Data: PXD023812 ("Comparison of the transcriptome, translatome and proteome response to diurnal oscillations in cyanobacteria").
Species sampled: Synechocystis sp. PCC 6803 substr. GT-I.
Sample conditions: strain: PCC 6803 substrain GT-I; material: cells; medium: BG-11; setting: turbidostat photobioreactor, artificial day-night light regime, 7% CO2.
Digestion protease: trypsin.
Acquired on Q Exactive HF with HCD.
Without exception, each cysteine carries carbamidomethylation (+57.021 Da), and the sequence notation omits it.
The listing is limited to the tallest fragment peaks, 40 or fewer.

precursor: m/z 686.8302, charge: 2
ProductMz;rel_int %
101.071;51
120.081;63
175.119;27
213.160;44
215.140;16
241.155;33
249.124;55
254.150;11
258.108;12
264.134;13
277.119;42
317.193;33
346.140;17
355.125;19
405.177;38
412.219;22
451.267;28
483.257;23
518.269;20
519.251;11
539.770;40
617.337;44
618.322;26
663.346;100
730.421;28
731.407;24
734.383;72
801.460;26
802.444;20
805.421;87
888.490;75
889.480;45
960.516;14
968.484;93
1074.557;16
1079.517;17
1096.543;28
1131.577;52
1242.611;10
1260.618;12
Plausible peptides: {"FEQYAAPDYLR": 0.99}
Modifications: none; Theoretical neutral mass: 1371.6459 Da; Precursor mass error: -0.0 ppm; Intensity explained: 54%; Bond coverage: 7 of 10; Taxon: Synechocystis sp.; Observed mass: 1371.646 Da; Order taken from the database: F1-E2, P7-D8, Y9-L10
Identified fragments: 175.119: y1; 451.267: y3; 663.346: y5; 734.383: y6; 805.421: y7; 968.484: y8; 1096.543: y9; 277.119: b2; 405.177: b3; 1079.517: y9-17; 539.770: y9-18^2; 249.124: a2; 258.108: EQ internal; 101.071: Q immonium; 120.081: F immonium